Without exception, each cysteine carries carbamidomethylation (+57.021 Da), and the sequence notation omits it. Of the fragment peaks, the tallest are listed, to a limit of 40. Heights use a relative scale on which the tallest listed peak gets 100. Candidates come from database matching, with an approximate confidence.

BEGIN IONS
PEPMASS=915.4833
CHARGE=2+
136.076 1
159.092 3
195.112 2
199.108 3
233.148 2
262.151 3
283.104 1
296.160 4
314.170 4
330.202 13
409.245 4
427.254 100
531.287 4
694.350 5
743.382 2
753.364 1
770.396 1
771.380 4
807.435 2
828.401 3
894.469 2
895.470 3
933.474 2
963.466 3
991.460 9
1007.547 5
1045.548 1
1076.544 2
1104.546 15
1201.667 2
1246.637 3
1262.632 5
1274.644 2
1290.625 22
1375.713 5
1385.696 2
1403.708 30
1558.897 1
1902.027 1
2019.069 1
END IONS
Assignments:
y2 +TL	233.148
y3 +P	330.202
y4 +P	427.254
b7	771.380
b8 +G	828.401
b9 +Y	991.460
b10 +I	1104.546
b11 +W	1290.625
b12 +I	1403.708
y4-H2O	409.245
b7-H2O	753.364
b12-H2O	1385.696
a7	743.382
a9	963.466
a10	1076.544
a11	1262.632
a12	1375.713
int(PP)	195.112
int(PT)	199.108
int(PPT)	296.160
Imm-Y	136.076
Imm-W	159.092
Best candidate: AGYLQTHGYIWIPPTL - 99%
PTMs: none | Precursor error: +0.5 ppm | Matched intensity: 84% | Cleavages seen: 8 of 15 | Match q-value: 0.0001 | Order taken from the database: A1-H7, T15-L16

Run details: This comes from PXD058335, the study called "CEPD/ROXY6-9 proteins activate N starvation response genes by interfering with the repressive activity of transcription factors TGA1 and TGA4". Derived from Arabidopsis thaliana. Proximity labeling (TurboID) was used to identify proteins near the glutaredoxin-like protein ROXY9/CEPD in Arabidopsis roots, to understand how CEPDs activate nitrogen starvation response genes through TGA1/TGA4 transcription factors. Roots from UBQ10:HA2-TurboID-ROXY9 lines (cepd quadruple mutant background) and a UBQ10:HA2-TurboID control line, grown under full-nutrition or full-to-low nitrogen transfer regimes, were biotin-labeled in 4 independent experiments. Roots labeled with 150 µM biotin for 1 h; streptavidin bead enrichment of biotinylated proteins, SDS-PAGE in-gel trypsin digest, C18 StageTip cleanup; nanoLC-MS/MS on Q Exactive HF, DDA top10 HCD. The sample: strain: Col-0; material: root; treatment: biotin 150 µM, 1 h; extract: streptavidin pull-down of biotinylated proteins. Proteolysis was carried out with trypsin. Spectra were acquired on Q Exactive HF. The software merged each recognised isotope cluster into one peak at charge 1.